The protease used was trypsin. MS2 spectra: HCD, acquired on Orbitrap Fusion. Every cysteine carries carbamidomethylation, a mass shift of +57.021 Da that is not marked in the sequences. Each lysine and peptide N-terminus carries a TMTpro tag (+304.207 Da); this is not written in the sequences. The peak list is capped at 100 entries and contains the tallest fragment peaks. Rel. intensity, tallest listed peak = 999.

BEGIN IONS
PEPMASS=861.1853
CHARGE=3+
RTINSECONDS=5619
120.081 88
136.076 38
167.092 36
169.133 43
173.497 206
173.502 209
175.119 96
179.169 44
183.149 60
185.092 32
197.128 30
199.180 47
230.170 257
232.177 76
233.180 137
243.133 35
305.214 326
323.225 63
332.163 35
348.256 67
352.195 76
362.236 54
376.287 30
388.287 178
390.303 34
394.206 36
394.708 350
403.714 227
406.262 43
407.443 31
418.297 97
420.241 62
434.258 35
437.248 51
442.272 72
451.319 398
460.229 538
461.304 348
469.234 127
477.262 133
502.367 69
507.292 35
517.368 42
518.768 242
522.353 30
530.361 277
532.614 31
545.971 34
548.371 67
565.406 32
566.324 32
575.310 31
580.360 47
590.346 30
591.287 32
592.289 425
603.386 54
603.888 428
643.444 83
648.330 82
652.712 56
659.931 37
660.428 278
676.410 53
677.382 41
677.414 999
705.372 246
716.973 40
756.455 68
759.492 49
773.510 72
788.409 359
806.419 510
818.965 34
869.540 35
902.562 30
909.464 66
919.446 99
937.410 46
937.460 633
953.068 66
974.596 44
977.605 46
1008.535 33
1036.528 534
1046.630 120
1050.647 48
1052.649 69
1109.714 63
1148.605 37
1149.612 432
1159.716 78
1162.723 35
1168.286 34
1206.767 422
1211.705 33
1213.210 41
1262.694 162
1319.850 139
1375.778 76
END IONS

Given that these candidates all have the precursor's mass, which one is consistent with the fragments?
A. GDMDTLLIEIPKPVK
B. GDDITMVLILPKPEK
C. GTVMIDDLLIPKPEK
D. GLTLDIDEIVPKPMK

(B)

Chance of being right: 99%
Matched peaks:
* 305.214 = cleaved tag
* 332.163 = internal TMV
* 362.236 = b1
* 451.319 = y1
* 477.262 = b2
* 502.367 = internal PK-CO
* 530.361 = internal PK
* 580.360 = y2
* 592.289 = b3
* 603.888 = y5(2+)
* 643.444 = internal LPK
* 660.428 = y6(2+)
* 677.382 = a4
* 677.414 = y3
* 705.372 = b4
* 716.973 = y7(2+)
* 756.455 = internal PKPE
* 773.510 = y8(2+)
* 788.409 = b5-H2O
* 806.419 = b5
* 909.464 = a6
* 919.446 = b6-H2O
* 937.460 = b6
* 953.068 = b12(2+)
* 1008.535 = a7
* 1036.528 = b7
* 1109.714 = y4
* 1149.612 = b8
* 1206.767 = y5
* 1262.694 = b9
* 1319.850 = y6
* 1375.778 = b10